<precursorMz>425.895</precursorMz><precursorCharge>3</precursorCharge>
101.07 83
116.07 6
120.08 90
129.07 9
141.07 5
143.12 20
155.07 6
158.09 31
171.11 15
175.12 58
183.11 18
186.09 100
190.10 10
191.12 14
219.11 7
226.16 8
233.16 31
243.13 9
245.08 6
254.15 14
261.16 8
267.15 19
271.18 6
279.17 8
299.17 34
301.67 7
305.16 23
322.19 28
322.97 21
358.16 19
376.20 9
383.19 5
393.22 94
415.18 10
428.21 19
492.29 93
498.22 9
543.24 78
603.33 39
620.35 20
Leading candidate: [+57.0215]-AGLEDLQVAFR [highly likely, 90%]
Backbone bonds with an ion: 10 of 10; Species: Homo sapiens; Order not fixed by the main ion series: none
Assignments: {"186.09": "b2", "393.22": "y3", "492.29": "y4", "120.08": "imm. F", "101.07": "a1", "543.24": "b5", "175.12": "y1", "603.33": "y5-NH3", "299.17": "b3", "158.09": "a2", "322.19": "y2", "305.16": "y2-NH3", "143.12": "internal GL-CO", "620.35": "y5", "428.21": "b4", "171.11": "internal GL", "191.12": "internal AF-CO", "415.18": "internal GLED", "243.13": "internal LE", "376.20": "y3-NH3", "129.07": "b1", "219.11": "internal AF", "271.18": "a3", "245.08": "internal ED"}

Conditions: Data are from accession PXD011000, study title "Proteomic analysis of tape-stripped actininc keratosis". Species sampled: Homo sapiens. Experimental condition: material: skin stratum corneum (tape strip); clinical group: actinic keratosis lesion. enzyme=trypsin. Run on Q Exactive, fragmented with HCD.